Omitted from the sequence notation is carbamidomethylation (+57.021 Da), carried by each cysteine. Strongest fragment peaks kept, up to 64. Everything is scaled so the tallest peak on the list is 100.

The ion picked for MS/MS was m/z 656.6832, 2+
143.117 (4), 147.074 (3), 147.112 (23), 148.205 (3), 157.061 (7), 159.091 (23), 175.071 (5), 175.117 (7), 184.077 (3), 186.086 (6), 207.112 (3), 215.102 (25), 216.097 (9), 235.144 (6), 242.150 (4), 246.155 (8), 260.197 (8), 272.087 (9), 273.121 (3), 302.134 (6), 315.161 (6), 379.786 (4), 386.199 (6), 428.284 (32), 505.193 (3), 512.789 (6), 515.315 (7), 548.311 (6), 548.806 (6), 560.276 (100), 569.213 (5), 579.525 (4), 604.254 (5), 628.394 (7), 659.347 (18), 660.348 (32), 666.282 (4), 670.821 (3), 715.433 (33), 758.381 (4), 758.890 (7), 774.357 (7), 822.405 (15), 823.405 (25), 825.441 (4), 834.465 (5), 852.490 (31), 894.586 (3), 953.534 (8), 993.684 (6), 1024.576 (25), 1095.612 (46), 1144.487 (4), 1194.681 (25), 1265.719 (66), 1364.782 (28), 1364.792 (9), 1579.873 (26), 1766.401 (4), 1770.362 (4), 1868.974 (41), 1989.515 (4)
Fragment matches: -
Likeliest peptide: no confident match
Measured neutral mass: 1311.352 Da

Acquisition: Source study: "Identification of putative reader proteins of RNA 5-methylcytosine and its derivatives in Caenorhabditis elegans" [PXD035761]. Organism: Caenorhabditis elegans. The protease here was trypsin. Analysis was carried out on Q Exactive. Fragment m/z values are singly charged equivalents where a charge could be assigned, and as recorded otherwise.